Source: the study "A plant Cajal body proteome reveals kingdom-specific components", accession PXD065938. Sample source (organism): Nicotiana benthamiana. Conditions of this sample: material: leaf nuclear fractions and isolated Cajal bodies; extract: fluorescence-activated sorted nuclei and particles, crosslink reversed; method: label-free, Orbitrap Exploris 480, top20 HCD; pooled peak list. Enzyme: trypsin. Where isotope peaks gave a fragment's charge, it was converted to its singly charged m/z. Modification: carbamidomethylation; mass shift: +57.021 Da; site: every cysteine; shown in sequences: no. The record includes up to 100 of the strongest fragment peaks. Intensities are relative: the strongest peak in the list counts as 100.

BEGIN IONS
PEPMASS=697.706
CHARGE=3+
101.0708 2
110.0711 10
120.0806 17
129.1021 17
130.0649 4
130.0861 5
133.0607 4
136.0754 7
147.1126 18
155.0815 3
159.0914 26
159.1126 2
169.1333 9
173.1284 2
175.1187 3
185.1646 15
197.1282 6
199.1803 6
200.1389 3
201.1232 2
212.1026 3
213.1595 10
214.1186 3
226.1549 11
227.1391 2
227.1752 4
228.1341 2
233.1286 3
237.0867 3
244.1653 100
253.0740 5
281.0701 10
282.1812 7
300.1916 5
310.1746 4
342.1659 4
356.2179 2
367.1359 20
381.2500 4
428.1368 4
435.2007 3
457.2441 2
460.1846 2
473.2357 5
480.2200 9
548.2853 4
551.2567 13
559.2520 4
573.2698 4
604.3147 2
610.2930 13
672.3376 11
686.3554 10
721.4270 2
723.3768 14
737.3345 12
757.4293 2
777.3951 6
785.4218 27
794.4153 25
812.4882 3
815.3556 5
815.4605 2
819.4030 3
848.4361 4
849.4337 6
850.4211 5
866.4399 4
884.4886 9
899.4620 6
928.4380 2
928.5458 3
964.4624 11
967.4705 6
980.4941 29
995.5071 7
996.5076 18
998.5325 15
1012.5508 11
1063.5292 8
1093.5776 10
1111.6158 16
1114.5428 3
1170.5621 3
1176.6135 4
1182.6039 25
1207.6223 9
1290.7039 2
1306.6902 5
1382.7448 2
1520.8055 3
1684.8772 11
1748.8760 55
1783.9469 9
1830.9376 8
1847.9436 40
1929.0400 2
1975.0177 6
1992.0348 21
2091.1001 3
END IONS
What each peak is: 244.17 y2; 1847.94 b17; 980.49 y8; 785.42 b8; 159.09 W immonium; 794.42 y7; 1992.03 y18; 367.14 int. HND; 147.11 y1; 129.10 y1-18; 1111.62 b11; 998.53 b10; 185.16 int. LV-28; 723.38 y6; 610.29 y5; 226.15 a3; 672.34 b7; 1093.58 y9; 213.16 int. LV; 110.07 H immonium; 1207.62 y10; 1783.95 b17-64; 884.49 b9; 169.13 a2; 480.22 int. IHND; 197.13 b2; 1975.02 y18-17; 199.18 int. LL-28; 777.40 y7-17; 1306.69 y11; 473.24 y4; 130.09 y1-17; 573.27 int. PGGTM(ox)L; 559.25 b6; 342.17 y3-17; 227.18 int. LL; 155.08 int. PG; 214.12 int. VN; 2091.10 p; 212.10 int. PGG; 200.14 int. NL-28; 604.31 y10^2; 460.18 int. PGGTM(ox); 757.43 a8; 721.43 b8-64; 227.14 y2-17; 228.13 int. NL
First choice: VPGGTM(ox)LLVNLWAIHNDPK
ID confidence: 99%
Mods: oxidation on M6 | Formula: C95H151N25O26S | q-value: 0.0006 | Neutral mass: 2090.096 Da